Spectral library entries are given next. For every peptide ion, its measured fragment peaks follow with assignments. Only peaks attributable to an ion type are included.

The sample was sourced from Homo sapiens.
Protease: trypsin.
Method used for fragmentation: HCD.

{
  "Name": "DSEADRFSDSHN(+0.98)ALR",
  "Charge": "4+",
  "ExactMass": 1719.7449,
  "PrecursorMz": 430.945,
  "ions": [[102.056, 47, "E immonium"], [110.072, 76, "H immonium"], [120.081, 44, "F immonium"], [158.092, 14, "y1-NH3+"], [173.093, 15, "internal-EA-CO"], [175.072, 78, "a2+"], [175.120, 68, "y1+"], [185.057, 23, "b2-H2O+"], [185.129, 12, "internal-AL"], [189.087, 21, "internal-SE-CO"], [199.072, 14, "internal-SE-H2O"], [201.087, 16, "internal-EA"], [203.067, 31, "b2+"], [217.083, 28, "internal-SE"], [225.098, 21, "internal-SH"], [288.203, 18, "y2+"], [306.166, 46, "y5++"], [349.683, 84, "y6++"], [359.240, 66, "y3+"], [401.867, 15, "y10+++"], [440.208, 16, "y11+++"], [450.712, 11, "y8++"], [463.890, 57, "y12+++"], [474.268, 100, "y4+"], [506.903, 35, "y13+++"], [516.218, 12, "b14+++"], [535.913, 16, "y14+++"], [821.345, 26, "b7+"], [908.369, 17, "b8+"]]
}
Probability correct: 99%

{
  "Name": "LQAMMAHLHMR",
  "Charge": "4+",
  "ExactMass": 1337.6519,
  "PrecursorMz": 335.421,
  "ions": [[110.072, 44, "H immonium"], [175.120, 50, "y1+"], [222.113, 8, "y3++"], [225.125, 13, "b2-NH3+"], [242.151, 28, "b2+"], [289.133, 6, "y2-NH3+"], [306.161, 26, "y2+"], [313.186, 32, "b3+"], [322.187, 5, "internal-AHL"], [340.145, 21, "internal-MAH"], [347.186, 100, "y5++"], [382.705, 64, "y6++"], [443.221, 77, "y3+"], [448.225, 76, "y7++"], [513.743, 26, "y8++"], [556.305, 89, "y4+"], [693.366, 30, "y5+"], [764.396, 21, "y6+"]]
}
Probability correct: 99%

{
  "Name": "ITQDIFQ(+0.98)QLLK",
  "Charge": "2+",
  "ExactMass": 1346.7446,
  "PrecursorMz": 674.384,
  "ions": [[120.081, 16, "F immonium"], [129.103, 17, "y1-H2O+"], [130.087, 12, "y1-NH3+"], [147.114, 43, "y1+"], [187.145, 45, "a2+"], [197.130, 13, "b2-H2O+"], [215.140, 15, "b2+"], [230.113, 16, "internal-TQ"], [244.094, 13, "internal-QD"], [249.124, 6, "internal-FQ(+0.98)-CO"], [260.198, 29, "y2+"], [277.120, 10, "internal-FQ(+0.98)"], [325.189, 10, "b3-H2O+"], [345.143, 40, "internal-TQD"], [373.285, 15, "y3+"], [405.177, 15, "internal-FQ(+0.98)Q"], [458.227, 14, "b4+"], [484.318, 10, "y4-NH3+"], [501.344, 13, "y4+"], [518.261, 28, "internal-IFQ(+0.98)Q"], [558.316, 27, "y9-H2O++"], [630.388, 32, "y5+"], [777.454, 100, "y6+"], [890.545, 40, "y7+"], [1005.564, 76, "y8+"], [1116.598, 13, "y9-NH3+"], [1133.618, 22, "y9+"]]
}
Probability correct: 98%

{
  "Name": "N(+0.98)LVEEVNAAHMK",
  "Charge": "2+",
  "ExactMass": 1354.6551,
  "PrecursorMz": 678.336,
  "ions": [[110.072, 31, "H immonium"], [129.103, 4, "y1-H2O+"], [130.087, 3, "y1-NH3+"], [147.113, 9, "y1+"], [201.124, 84, "a2+"], [211.106, 3, "b2-H2O+"], [229.118, 100, "b2+"], [259.094, 2, "internal-EE"], [269.108, 9, "internal-HM"], [278.154, 12, "y2+"], [300.192, 2, "a3+"], [328.187, 13, "b3+"], [358.160, 16, "internal-VEE"], [394.185, 2, "internal-NAAH"], [415.214, 23, "y3+"], [429.236, 4, "a4+"], [439.223, 3, "b4-H2O+"], [457.232, 4, "b4+"], [486.251, 14, "y4+"], [505.741, 5, "y9-H2O++"], [514.744, 4, "y9++"], [557.288, 14, "y5+"], [564.284, 18, "y10++"], [586.271, 3, "b5+"], [654.304, 4, "y6-NH3+"], [671.334, 38, "y6+"], [770.399, 36, "y7+"], [881.433, 3, "y8-H2O+"], [899.438, 51, "y8+"], [1010.475, 13, "y9-H2O+"], [1028.483, 91, "y9+"], [1078.530, 3, "b10+"], [1127.558, 30, "y10+"]]
}
Probability correct: 99%

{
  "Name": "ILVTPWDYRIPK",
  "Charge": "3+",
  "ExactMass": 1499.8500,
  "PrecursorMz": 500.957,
  "ions": [[129.102, 4, "y1-H2O+"], [159.091, 3, "W immonium"], [173.129, 9, "internal-VT-CO"], [183.112, 1, "internal-VT-H2O"], [185.165, 6, "internal-LV-CO"], [199.180, 42, "a2+"], [201.123, 8, "internal-VT"], [213.159, 4, "internal-LV"], [226.154, 4, "y2-H2O+"], [227.175, 19, "b2+"], [244.165, 13, "y2+"], [256.144, 6, "internal-PW-CO"], [284.139, 7, "internal-PW"], [314.205, 2, "internal-LVT"], [338.710, 5, "y5++"], [357.249, 1, "y3+"], [399.166, 6, "internal-PWD"], [480.750, 3, "y7-NH3++"], [489.267, 5, "y7++"], [513.346, 1, "y4+"], [528.784, 2, "y8-H2O++"], [529.281, 4, "y8-NH3++"], [537.790, 100, "y8++"], [579.306, 2, "y9-H2O++"], [588.313, 27, "y9++"], [628.842, 3, "y10-H2O++"], [637.847, 11, "y10++"], [676.413, 16, "y5+"], [694.387, 9, "y11++"], [718.330, 2, "internal-PWDYR"], [774.417, 1, "y6-NH3+"], [791.441, 17, "y6+"], [831.411, 5, "internal-PWDYRI"], [959.511, 1, "y7-H2O+"], [977.523, 16, "y7+"], [1074.571, 24, "y8+"], [1175.623, 4, "y9+"]]
}
Probability correct: 99%

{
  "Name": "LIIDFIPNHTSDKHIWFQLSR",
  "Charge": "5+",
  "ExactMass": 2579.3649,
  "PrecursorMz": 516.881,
  "ions": [[199.179, 76, "a2+"], [227.174, 30, "b2+"], [262.148, 16, "y2+"], [375.235, 38, "y3+"], [376.185, 35, "internal-IDF"], [450.207, 26, "internal-PNHT"], [455.284, 24, "b4+"], [489.268, 29, "internal-IIDF"], [503.293, 8, "y4+"], [543.797, 12, "y8++"], [650.356, 33, "y5+"], [759.392, 19, "y12++"], [819.406, 38, "y6-NH3+"], [827.923, 11, "y13++"], [836.437, 100, "y6+"], [933.475, 11, "y15++"], [949.533, 44, "y7+"]]
}
Probability correct: 99%